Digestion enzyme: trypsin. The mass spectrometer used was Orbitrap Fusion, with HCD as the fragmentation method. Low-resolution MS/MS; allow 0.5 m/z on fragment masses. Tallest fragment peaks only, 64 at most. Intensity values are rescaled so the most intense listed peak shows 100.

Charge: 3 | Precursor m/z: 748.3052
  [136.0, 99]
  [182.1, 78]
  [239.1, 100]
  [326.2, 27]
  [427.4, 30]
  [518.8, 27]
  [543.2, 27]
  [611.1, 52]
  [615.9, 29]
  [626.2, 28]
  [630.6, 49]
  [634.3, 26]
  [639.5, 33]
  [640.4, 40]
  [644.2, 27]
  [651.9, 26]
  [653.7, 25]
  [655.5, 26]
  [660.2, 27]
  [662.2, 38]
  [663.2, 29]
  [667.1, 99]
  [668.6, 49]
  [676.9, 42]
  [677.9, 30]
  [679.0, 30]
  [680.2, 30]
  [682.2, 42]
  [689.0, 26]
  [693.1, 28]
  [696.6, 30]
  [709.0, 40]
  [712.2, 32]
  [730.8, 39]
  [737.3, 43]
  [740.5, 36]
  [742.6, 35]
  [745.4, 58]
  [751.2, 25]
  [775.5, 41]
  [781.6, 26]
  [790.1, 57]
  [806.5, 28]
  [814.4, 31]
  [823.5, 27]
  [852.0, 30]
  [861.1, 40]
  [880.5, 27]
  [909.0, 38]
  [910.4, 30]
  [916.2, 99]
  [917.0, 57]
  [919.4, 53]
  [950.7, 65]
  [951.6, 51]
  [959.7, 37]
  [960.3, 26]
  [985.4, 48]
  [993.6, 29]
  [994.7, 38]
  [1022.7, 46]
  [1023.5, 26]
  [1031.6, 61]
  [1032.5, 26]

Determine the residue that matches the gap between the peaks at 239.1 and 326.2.
Gap 87.1: serine (S), residue mass 87.0.

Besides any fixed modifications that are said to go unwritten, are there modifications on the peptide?
No modifications to list.

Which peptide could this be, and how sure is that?
HGSGSGQSSSYGQHGSGSGQSSGY
Confidence: 0.99
Lower-ranked matches: none in contention

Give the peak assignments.
Y immonium (136.0); y1+ (182.1); y2+ (239.1); y3+ (326.2); b16++ (751.2); b18++ (823.5); b19++ (852.0); b20++ (916.2); b21++ (959.7); y11+ (1023.5); b23++ (1031.6)

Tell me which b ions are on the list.
b16, b18, b19, b20, b21 and b23.

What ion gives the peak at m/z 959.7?
m/z 959.7 represents b21++, namely the first 21 residues (HGSGSGQSSSYGQHGSGSGQS), charge 2+.

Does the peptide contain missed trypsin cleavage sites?
Zero missed sites.

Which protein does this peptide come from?
Hornerin (HRNR, Q86YZ3), residues 2775 to 2798.